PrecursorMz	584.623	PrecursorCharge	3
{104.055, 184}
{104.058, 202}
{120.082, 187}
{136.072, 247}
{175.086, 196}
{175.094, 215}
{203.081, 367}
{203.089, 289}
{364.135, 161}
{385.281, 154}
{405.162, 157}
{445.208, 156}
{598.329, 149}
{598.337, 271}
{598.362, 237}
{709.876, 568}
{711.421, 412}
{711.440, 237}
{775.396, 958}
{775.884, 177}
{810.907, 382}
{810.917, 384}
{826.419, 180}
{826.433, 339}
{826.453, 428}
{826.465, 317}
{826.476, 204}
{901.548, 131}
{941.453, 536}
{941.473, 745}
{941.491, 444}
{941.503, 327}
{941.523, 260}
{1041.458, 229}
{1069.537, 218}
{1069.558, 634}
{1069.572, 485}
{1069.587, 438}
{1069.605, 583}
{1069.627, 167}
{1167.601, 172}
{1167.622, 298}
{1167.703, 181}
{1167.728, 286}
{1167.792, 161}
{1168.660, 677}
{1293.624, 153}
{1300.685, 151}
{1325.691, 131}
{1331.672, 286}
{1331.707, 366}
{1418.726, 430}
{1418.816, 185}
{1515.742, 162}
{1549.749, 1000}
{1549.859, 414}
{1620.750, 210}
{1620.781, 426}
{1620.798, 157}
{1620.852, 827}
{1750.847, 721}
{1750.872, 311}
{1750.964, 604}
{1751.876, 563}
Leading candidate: MAMSYVKDDIFRIY
How sure: 99%
PTMs: none
Chemical formula: C80H122N18O22S2
Theoretical neutral mass: 1750.8422 Da
Bonds covered: 10 of 13
From protein: Sequestosome-1 (SQSTM1, Q13501)
Organism: Homo sapiens
Annotated peaks: 104.055 is immonium M, 120.082 is immonium F, 175.086 is a_2, 203.081 is b_2, 598.337 is y_4, 709.876 is y_11++, 711.421 is y_5, 775.396 is y_12++, 810.907 is y_13++, 826.453 is y_6, 941.473 is y_7, 1041.458 is b_9, 1069.572 is y_8, 1168.660 is y_9, 1331.707 is y_10, 1418.726 is y_11, 1549.749 is y_12, 1620.798 is y_13, 1751.876 is p

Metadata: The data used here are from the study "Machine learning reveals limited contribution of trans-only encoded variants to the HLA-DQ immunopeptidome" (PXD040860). The sample is from Homo sapiens. Sample details: run type: fraction series; strain: IHW09063; material: HLA-homozygous B lymphoblastoid cells; medium: RPMI with 15% fetal bovine serum and sodium pyruvate; extract: HLA-DQ-bound peptides (SPVL3 antibody affinity eluate); fraction: RP-HPLC fraction 25. Was there a digestion step? No, the peptides were measured without protease treatment. Recorded on TripleTOF 5600.